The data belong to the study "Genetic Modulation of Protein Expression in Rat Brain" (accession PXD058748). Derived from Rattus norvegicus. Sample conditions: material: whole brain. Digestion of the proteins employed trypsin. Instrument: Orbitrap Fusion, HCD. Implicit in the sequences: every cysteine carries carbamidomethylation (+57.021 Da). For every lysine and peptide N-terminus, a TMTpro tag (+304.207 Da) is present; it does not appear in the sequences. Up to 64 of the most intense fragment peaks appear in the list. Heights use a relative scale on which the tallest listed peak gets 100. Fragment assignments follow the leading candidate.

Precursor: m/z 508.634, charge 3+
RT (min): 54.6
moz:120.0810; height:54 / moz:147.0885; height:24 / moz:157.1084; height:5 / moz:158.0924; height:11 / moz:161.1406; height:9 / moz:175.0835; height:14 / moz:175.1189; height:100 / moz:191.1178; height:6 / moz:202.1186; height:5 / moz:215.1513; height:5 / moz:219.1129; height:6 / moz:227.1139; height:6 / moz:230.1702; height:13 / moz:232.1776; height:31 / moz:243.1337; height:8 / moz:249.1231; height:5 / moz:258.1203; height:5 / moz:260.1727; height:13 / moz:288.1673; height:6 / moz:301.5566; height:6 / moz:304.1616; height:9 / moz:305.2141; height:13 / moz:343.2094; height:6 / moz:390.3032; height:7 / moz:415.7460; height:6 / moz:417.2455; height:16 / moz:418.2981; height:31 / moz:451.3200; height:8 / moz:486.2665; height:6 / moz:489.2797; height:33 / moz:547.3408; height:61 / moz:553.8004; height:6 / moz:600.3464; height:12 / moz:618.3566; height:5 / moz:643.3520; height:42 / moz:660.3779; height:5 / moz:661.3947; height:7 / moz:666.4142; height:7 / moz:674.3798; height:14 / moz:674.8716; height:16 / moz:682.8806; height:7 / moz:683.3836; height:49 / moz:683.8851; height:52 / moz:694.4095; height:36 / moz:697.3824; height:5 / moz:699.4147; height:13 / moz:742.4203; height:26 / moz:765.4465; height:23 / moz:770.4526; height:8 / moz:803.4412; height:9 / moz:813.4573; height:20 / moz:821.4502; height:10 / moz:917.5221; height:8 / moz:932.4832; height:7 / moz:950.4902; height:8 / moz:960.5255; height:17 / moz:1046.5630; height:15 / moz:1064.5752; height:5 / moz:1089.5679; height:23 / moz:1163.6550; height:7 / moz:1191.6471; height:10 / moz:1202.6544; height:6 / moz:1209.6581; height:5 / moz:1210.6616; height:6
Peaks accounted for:
120.08 → F immonium
157.11 → y1-H2O+
158.09 → y1-NH3+
175.12 → y1+
191.12 → internal FA-CO
219.11 → internal FA
243.13 → internal LE
304.16 → y2+
305.21 → whole tag
343.21 → internal VSR
390.30 → a1+
415.75 → y7++
417.25 → y3+
418.30 → b1+
486.27 → internal SRLE
489.28 → y8++
547.34 → b2+
553.80 → y9++
643.35 → y5-NH3+
660.38 → y5+
666.41 → a3+
694.41 → b3+
742.42 → y6-NH3+
765.45 → b4+
813.46 → y7-NH3+
960.53 → y8-NH3+
1089.57 → y9-NH3+
Likeliest peptide: LEFAVSRLER (very strong)
Modifications: only the fixed ones
Elemental formula: C62[13C]7H115N17[15N]2O19
Explained intensity: 57%
Taxon: Rattus norvegicus
Measured neutral mass: 1522.880 Da
Stretches of unproven order: S6-R7